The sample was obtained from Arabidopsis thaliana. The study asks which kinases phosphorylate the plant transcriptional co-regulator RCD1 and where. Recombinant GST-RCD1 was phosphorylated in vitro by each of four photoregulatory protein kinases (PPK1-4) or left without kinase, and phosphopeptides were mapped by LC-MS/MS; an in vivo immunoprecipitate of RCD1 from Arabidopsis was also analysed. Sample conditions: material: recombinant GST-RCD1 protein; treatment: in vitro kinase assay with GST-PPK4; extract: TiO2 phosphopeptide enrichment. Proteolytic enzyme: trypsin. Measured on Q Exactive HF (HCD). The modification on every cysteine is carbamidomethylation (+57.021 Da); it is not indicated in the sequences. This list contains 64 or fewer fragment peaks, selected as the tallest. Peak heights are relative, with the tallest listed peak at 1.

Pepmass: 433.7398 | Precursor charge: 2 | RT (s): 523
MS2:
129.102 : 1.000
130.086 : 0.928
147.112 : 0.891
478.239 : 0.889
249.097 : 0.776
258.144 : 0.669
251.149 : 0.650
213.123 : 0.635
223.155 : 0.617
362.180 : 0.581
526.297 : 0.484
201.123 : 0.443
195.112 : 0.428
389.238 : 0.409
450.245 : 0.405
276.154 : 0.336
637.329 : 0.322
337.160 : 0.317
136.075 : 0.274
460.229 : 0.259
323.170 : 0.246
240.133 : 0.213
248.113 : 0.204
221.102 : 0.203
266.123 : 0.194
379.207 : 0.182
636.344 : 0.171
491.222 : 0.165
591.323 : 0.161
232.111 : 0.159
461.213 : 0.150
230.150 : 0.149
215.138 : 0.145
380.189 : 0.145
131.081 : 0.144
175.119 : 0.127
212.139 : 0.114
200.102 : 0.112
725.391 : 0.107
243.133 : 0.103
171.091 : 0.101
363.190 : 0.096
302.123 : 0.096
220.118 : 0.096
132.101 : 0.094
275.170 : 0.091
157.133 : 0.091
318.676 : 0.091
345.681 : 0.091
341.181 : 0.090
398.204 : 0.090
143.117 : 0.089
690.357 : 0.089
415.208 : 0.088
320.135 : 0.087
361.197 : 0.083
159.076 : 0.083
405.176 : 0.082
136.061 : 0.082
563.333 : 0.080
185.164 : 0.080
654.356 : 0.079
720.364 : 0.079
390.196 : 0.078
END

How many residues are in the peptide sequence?
Residue count: 7.

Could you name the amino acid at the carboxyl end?
K = lysine.

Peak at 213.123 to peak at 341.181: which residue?
Delta = 128.058; match: glutamine (Q) (residue mass 128.059).

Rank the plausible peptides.
[+27.9949]-LAQHIEK
Estimated probability: 85%

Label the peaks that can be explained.
147.112 y1; 276.154 y2; 389.238 y3; 526.297 y4; 654.356 y5; 725.391 y6; 213.123 b2; 341.181 b3; 478.239 b4; 591.323 b5; 720.364 b6; 129.102 y1-H2O; 130.086 y1-NH3; 258.144 y2-H2O; 636.344 y5-H2O; 637.329 y5-NH3; 318.676 y5-H2O^2; 195.112 b2-H2O; 323.170 b3-H2O; 460.229 b4-H2O; 461.213 b4-NH3; 450.245 a4; 200.102 AQ internal; 215.138 IE-CO internal; 223.155 HI-CO internal; 243.133 IE internal; 251.149 HI internal; 266.123 QH internal; 337.160 AQH internal; 362.180 HIE-H2O internal; 379.207 QHI internal; 380.189 HIE internal

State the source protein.
non-specific serine/threonine protein kinase (AT9943_LOCUS7689, A0A7G2EDA2), residues 505 to 511; it is shared, with other genes numbering 4.

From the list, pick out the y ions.
y1, y2, y3, y4, y5 and y6.

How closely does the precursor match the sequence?
Against the calculated m/z of 433.7402, the error is -0.8 ppm.

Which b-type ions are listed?
b2, b3, b4, b5 and b6.